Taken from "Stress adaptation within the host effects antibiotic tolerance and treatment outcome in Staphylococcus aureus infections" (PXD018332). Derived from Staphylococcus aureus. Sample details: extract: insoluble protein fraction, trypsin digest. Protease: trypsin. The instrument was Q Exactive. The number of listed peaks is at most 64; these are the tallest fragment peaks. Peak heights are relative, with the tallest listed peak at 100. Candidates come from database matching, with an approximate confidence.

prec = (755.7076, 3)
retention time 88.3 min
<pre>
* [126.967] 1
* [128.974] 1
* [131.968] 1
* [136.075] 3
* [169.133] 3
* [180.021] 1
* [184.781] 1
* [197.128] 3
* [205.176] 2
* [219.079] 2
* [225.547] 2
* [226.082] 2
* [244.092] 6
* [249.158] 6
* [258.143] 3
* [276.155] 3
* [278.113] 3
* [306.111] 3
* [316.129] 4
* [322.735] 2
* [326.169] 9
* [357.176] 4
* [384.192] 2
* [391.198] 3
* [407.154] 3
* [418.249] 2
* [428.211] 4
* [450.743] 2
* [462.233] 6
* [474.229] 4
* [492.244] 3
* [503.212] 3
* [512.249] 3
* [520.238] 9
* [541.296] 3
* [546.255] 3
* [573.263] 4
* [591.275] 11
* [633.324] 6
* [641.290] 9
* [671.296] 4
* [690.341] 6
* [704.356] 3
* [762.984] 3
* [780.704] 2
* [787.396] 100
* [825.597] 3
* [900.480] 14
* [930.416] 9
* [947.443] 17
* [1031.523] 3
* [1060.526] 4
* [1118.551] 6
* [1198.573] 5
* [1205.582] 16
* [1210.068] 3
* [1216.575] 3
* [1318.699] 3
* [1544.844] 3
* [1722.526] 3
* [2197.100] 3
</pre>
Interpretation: IYNEIANEISSMIPVEWEK - probable
Mods: none
Chemical formula: C102H157N23O33S
Theoretical neutral mass: 2264.1035 Da
Mass error: -1.1 ppm
Observed mass: 2264.101 Da
Stretches of unproven order: I1-N3, N7-E8, E18-K19
Annotated peaks:
immonium Y: 136.075
int. PV-CO: 169.133
int. PV: 197.128
int. SM: 219.079
int. NE-H2O: 226.082
int. NE: 244.092
a2+: 249.158
y2-H2O+: 258.143
y2+: 276.155
int. YN: 278.113
int. SSM: 306.111
int. EW: 316.129
int. PVE: 326.169
int. NEI: 357.176
b3+: 391.198
int. YNE: 407.154
int. NEIA: 428.211
y7++: 450.743
y3+: 462.233
a4+: 492.244
b4-NH3+: 503.212
int. PVEW: 512.249
b4+: 520.238
y4-H2O+: 573.263
y4+: 591.275
b5+: 633.324
int. PVEWE: 641.290
y5+: 690.341
b6+: 704.356
y6+: 787.396
y7+: 900.480
b8-NH3+: 930.416
b8+: 947.443
y8+: 1031.523
b9+: 1060.526
y9+: 1118.551
y10+: 1205.582
b11-H2O+: 1216.575